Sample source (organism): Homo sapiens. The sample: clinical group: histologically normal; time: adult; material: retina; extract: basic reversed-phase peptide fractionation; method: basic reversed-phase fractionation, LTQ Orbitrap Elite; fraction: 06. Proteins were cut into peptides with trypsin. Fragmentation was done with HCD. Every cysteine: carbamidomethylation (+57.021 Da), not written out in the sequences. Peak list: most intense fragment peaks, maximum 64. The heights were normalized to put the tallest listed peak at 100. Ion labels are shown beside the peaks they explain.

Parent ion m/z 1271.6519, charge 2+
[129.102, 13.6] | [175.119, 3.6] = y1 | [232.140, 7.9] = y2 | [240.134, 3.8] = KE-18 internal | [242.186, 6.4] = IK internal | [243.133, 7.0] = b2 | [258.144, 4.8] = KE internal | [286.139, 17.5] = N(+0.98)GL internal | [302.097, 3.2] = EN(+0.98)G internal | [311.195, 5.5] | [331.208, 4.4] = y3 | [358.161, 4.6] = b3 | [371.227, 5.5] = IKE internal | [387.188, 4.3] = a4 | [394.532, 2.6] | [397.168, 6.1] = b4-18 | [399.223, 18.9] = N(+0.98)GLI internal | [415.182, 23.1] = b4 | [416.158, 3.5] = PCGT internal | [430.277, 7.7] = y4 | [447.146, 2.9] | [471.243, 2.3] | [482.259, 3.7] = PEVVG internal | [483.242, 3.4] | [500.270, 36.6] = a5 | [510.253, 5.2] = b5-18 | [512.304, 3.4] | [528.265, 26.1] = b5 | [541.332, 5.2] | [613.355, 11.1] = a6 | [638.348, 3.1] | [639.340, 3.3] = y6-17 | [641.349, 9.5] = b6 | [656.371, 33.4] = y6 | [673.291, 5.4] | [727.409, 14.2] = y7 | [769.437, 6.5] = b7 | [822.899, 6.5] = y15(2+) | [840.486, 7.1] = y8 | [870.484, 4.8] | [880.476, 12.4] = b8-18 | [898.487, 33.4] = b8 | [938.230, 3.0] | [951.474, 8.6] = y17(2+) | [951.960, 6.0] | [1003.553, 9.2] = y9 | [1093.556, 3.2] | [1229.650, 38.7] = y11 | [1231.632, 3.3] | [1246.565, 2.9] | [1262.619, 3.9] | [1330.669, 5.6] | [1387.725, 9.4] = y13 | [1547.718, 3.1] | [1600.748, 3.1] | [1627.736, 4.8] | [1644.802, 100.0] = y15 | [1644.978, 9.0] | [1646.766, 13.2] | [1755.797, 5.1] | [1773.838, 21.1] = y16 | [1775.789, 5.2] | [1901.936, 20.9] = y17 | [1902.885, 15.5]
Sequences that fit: {"LEN(+0.98)GLIKEPCGTPEYLAPEVVGR": "very high"}
PTMs: deamidation on N3
Formula: C112H180N28O37S
Monoisotopic mass: 2541.2785 Da
Share of listed intensity explained: 80%
Bonds covered: 17 of 22
Source protein: CaM kinase-like vesicle-associated protein (CAMKV, Q8NCB2)
Location: 172-194